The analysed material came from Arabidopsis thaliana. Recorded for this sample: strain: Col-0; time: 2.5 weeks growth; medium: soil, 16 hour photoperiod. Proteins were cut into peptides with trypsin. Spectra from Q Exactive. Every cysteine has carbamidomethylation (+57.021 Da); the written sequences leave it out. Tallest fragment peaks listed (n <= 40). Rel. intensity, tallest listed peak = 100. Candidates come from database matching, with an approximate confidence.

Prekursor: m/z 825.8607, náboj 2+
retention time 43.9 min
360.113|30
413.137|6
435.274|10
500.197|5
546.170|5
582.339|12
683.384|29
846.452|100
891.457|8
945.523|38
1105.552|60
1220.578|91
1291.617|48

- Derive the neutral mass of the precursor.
  1649.707 Da, from (m/z − 1.00728) × 2.

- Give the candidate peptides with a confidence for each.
  DDEADCVYTFFLR [0.99]

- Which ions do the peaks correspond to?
  435.27 y3 +FLR | 582.34 y4 +F | 683.38 y5 +T | 846.45 y6 +Y | 945.52 y7 +V | 1105.55 y8 +C | 1220.58 y9 +D | 1291.62 y10 +A | 546.17 b5 | 413.14 b4-H2O

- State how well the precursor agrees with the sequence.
  Error in ppm: +2.2 (calculated m/z 825.8589).